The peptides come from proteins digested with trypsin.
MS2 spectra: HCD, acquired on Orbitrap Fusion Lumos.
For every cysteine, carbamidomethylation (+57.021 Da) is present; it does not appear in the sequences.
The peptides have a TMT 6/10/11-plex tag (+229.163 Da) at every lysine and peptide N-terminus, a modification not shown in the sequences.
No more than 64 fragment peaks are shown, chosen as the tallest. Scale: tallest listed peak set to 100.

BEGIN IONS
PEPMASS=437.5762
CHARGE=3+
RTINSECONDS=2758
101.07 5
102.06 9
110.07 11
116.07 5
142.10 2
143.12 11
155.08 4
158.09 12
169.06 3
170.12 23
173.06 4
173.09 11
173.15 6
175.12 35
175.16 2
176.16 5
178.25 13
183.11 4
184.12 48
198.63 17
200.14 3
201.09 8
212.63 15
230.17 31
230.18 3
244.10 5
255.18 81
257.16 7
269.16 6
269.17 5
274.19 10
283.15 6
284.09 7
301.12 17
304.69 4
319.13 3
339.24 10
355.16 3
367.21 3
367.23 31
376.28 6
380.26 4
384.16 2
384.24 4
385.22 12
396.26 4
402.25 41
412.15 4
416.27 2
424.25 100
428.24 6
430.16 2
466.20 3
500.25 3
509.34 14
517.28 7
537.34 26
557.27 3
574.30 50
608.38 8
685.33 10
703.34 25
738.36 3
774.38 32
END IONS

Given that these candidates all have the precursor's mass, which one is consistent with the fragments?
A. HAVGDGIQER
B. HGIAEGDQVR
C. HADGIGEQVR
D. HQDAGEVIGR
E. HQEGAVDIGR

The answer is HGIAEGDQVR, option B.

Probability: 0.99
Annotation: 175.12 [y1], 274.19 [y2], 402.25 [y3], 517.28 [y4], 574.30 [y5], 703.34 [y6], 774.38 [y7], 367.23 [b1], 184.12 [b1^2+], 424.25 [b2], 212.63 [b2^2+], 537.34 [b3], 269.17 [b3^2+], 608.38 [b4], 304.69 [b4^2+], 158.09 [y1-17], 257.16 [y2-17], 384.24 [y3-18], 385.22 [y3-17], 500.25 [y4-17], 557.27 [y5-17], 685.33 [y6-18], 339.24 [a1], 396.26 [a2], 509.34 [a3], 173.06 [internal GD], 173.09 [internal AE-28], 201.09 [internal AE], 244.10 [internal DQ], 301.12 [internal GDQ], 430.16 [internal EGDQ], 101.07 [Q immonium], 102.06 [E immonium], 110.07 [H immonium], 230.17 [intact tag]